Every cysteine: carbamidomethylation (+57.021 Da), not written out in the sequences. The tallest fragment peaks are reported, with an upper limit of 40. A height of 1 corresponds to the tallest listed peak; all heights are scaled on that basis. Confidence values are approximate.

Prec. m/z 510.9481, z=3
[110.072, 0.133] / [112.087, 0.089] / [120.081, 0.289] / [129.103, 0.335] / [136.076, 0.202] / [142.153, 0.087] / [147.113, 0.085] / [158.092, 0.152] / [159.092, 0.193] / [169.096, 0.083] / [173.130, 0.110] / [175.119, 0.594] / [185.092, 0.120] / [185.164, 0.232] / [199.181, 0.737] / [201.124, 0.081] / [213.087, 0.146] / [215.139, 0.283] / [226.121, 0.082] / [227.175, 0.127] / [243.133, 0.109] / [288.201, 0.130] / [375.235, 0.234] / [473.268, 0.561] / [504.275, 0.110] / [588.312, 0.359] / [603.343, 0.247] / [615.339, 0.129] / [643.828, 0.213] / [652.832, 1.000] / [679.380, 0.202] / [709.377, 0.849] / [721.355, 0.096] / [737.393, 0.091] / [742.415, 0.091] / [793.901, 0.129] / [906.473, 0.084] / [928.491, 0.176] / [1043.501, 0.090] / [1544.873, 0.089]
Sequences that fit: {"ILETEWRVESLR": "99%"}
Formula: C68H111N19O21
Precursor error: +1.5 ppm
Intensity explained: 70%
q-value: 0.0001
Precursor neutral mass: 1529.822 Da
Residues the ladder does not order: T4-E5, W6-R7
Interpreted peaks:
[110.072, 0.133] (unassigned) / [112.087, 0.089] (immonium R-NH3) / [120.081, 0.289] (unassigned) / [129.103, 0.335] (unassigned) / [136.076, 0.202] (unassigned) / [142.153, 0.087] (unassigned) / [147.113, 0.085] (unassigned) / [158.092, 0.152] (y1-NH3) / [159.092, 0.193] (immonium W) / [169.096, 0.083] (unassigned) / [173.130, 0.110] (internal SL-CO) / [175.119, 0.594] (y1) / [185.092, 0.120] (unassigned) / [185.164, 0.232] (unassigned) / [199.181, 0.737] (a2) / [201.124, 0.081] (internal SL) / [213.087, 0.146] (unassigned) / [215.139, 0.283] (internal LE-CO) / [226.121, 0.082] (unassigned) / [227.175, 0.127] (b2) / [243.133, 0.109] (internal LE) / [288.201, 0.130] (y2) / [375.235, 0.234] (y3) / [473.268, 0.561] (y7++) / [504.275, 0.110] (y4) / [588.312, 0.359] (y9++) / [603.343, 0.247] (y5) / [615.339, 0.129] (unassigned) / [643.828, 0.213] (y10-H2O++) / [652.832, 1.000] (y10++) / [679.380, 0.202] (unassigned) / [709.377, 0.849] (y11++) / [721.355, 0.096] (unassigned) / [737.393, 0.091] (unassigned) / [742.415, 0.091] (y6-NH3) / [793.901, 0.129] (unassigned) / [906.473, 0.084] (unassigned) / [928.491, 0.176] (b7) / [1043.501, 0.090] (unassigned) / [1544.873, 0.089] (unassigned)

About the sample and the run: Peptides were generated by digestion with trypsin. Note that the data were acquired on Q Exactive with HCD fragmentation.